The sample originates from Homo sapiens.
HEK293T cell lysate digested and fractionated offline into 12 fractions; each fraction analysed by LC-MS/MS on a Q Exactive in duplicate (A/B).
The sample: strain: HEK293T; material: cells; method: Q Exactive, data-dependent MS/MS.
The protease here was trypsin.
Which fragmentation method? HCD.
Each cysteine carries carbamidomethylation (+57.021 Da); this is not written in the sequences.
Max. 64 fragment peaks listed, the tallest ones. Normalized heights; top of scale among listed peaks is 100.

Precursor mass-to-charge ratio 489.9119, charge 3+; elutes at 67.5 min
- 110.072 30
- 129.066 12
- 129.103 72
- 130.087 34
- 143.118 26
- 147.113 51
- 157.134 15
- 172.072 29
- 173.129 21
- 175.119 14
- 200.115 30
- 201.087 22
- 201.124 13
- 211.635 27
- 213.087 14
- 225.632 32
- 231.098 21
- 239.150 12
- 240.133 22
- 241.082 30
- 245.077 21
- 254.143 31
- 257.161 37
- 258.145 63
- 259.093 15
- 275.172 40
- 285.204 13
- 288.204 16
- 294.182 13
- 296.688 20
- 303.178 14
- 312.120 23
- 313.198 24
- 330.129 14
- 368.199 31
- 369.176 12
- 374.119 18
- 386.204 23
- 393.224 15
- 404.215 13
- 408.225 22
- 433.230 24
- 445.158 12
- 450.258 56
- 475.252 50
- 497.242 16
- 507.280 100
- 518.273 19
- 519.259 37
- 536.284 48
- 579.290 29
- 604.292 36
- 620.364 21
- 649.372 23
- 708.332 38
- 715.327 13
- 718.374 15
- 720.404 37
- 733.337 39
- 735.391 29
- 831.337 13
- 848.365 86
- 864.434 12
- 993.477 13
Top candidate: (+43.01)-RLHGLDEEAEQK [firm, 99%]
Modified residues: carbamylation on the N-terminus; Species: Homo sapiens; Stretches of unproven order: none
Annotated peaks:
- 507.280: b4
- 848.365: y7
- 129.103: y1-H2O
- 258.145: y2-NH3
- 450.258: b3
- 147.113: y1
- 475.252: y4
- 275.172: y2
- 733.337: y6
- 257.161: y2-H2O
- 604.292: y5
- 130.087: y1-NH3
- 225.632: b3^2
- 368.199: b6^2
- 254.143: b4^2
- 241.082: internal EE-H2O
- 200.115: b1
- 110.072: imm H
- 735.391: b6
- 433.230: b3-NH3
- 313.198: b2
- 312.120: internal EEA-H2O
- 386.204: y3-H2O
- 201.087: internal EA
- 245.077: internal DE
- 231.098: internal EE-CO
- 620.364: b5
- 374.119: internal DEE
- 497.242: b8^2
- 259.093: internal EE
- 330.129: internal EEA
- 715.327: y6-H2O
- 993.477: b8
- 285.204: a2
- 404.215: y3
- 831.337: y7-NH3
- 445.158: internal DEEA
- 864.434: b7